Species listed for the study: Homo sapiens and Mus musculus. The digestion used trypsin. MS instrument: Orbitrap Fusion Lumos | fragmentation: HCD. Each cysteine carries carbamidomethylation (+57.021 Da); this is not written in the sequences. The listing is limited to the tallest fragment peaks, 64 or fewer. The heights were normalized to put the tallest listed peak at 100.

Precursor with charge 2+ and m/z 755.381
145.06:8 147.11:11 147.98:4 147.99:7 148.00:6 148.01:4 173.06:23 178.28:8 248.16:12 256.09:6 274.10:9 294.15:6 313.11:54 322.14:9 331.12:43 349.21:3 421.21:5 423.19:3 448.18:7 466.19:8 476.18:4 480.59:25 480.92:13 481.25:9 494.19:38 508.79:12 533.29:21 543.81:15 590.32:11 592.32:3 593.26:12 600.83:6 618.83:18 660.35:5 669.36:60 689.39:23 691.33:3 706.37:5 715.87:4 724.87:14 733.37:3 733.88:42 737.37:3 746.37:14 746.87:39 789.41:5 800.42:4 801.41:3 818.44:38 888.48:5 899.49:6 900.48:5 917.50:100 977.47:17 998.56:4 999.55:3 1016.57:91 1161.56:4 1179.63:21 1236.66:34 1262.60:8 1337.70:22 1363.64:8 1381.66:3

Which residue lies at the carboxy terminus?
K = lysine.

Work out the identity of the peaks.
a1 145.06, y1 147.11, b1 173.06, y2 248.16, b2-H2O 256.09, b2 274.10, b3-H2O 313.11, TGY internal 322.14, b3 331.12, y3 349.21, TGYV internal 421.21, a4 466.19, b4-H2O 476.18, b4 494.19, y9++ 508.79, y5 533.29, y10++ 590.32, b5 593.26, y11++ 618.83, y12-H2O++ 660.35, y12++ 669.36, y6 689.39, prec-H2O++ 746.37, prec-NH3++ 746.87, y7-H2O 800.42, y7-NH3 801.41, y7 818.44, y8-H2O 899.49, y8-NH3 900.48, y8 917.50, b8 977.47, y9-H2O 998.56, y9-NH3 999.55, y9 1016.57, b10 1161.56, y10 1179.63, y11 1236.66, b11 1262.60, y12 1337.70, b12 1363.64

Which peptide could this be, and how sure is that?
[Carbamyl]-ETGYVVERPSTTK
ID confidence: 90%
Not ruled out: none close

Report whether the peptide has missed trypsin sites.
None.

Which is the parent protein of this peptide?
Bcl-2-associated transcription factor 1 (BCLAF1, Q9NYF8, Homo sapiens), residues 463 to 475.

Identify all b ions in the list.
b1, b2, b3, b4, b5, b8, b10, b11 and b12.